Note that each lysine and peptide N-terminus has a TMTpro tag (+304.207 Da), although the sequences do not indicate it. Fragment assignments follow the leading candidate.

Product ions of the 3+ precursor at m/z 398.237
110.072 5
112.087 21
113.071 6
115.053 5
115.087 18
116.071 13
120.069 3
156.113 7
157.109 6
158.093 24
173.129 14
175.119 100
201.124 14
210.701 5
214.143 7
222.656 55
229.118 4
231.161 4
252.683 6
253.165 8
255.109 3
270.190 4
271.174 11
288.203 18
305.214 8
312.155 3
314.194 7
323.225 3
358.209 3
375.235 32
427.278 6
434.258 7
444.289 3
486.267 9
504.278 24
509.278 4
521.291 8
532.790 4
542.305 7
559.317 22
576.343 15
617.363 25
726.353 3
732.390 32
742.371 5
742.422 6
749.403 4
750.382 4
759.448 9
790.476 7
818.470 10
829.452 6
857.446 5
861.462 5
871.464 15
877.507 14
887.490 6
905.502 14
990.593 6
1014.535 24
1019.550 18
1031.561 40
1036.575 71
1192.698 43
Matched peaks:
y1	175.119
y2	288.203
y3	375.235
y4	504.278
y5	617.363
y6	732.390
b1++	231.161
b2	576.343
b4	818.470
b5	905.502
y1-H2O	157.109
y1-NH3	158.093
y2-NH3	271.174
y3-NH3	358.209
y4-H2O	486.267
b2-NH3	559.317
b5-H2O	887.490
a4	790.476
a5	877.507
precursor	1192.698
imm(R-NH3)	112.087
intact tag	305.214
Potential peptides:
1. RDLESLR: 99%
Modifications: only the fixed ones
Molecular formula: C44[13C]7H90N14[15N]2O16
Calculated mass: 1191.6896 Da
Share of listed intensity explained: 50%
Bond coverage: 6 of 6
Protein match: Thioredoxin domain-containing protein 5 (TXNDC5, Q8NBS9)
Position in protein: 281-287
Protein's organism: Homo sapiens
Observed mass: 1191.689 Da
Order taken from the database: none

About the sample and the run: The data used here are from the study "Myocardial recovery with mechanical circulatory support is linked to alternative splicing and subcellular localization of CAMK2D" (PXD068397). Taxonomy: Homo sapiens. Peptides were produced with trypsin as the protease. The spectra were recorded on Q Exactive HF-X. These are deconvoluted peaks, so an ion of higher charge, the precursor included, can appear at its 1+ m/z.